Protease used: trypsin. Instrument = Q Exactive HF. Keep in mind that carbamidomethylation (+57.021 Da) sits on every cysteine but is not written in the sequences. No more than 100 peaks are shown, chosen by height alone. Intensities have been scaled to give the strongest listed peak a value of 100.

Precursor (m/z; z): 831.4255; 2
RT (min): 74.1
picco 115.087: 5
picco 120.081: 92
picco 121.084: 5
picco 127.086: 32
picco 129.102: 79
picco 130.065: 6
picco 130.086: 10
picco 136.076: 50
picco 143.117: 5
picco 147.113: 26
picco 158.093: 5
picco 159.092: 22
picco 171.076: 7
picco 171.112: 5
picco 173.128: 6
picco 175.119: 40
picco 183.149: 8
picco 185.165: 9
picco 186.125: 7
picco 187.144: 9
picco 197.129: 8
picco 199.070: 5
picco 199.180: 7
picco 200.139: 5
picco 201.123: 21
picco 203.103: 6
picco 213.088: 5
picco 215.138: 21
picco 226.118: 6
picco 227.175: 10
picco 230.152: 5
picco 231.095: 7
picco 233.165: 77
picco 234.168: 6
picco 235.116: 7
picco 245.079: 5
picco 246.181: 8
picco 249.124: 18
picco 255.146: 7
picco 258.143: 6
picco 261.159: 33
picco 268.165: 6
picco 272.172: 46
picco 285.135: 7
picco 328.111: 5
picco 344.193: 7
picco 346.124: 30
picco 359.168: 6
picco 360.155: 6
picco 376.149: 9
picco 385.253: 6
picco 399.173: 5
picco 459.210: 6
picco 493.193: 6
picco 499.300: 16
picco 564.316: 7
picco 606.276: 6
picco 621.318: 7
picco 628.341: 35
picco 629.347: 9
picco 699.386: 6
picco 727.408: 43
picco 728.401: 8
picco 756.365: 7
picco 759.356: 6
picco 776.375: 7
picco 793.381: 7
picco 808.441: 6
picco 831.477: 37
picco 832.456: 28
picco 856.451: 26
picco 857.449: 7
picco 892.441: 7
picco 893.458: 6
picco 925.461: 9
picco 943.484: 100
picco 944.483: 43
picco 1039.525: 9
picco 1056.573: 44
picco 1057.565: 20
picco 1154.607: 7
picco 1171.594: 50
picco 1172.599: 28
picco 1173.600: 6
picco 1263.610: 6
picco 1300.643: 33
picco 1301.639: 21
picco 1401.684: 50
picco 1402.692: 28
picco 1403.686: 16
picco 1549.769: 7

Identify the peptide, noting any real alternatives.
IFTEDLSEVENLPR
Probability correct: 99%

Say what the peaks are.
y1 175.12 | y2 272.17 | y3 385.25 | y4 499.30 | y5 628.34 | y6 727.41 | y7 856.45 | y8 943.48 | y9 1056.57 | y10 1171.59 | y11 1300.64 | y12 1401.68 | b2 261.16 | b5 606.28 | y1-NH3 158.09 | y2-NH3 255.15 | b3-H2O 344.19 | a2 233.17 | int LS-CO 173.13 | int LS 201.12 | int TE-CO 203.10 | int TE-H2O 213.09 | int TE 231.10 | int ED 245.08 | int FT 249.12 | int TED 346.12 | int TEDL 459.21 | int FTED 493.19 | Imm-F 120.08 | Imm-F isotope 121.08 | a2 isotope 234.17 | y5 isotope 629.35 | y7 isotope 857.45 | y8 isotope 944.48 | y10 isotope 1172.60 | y10 2nd isotope 1173.60 | y11 isotope 1301.64 | y12 isotope 1402.69 | y12 2nd isotope 1403.69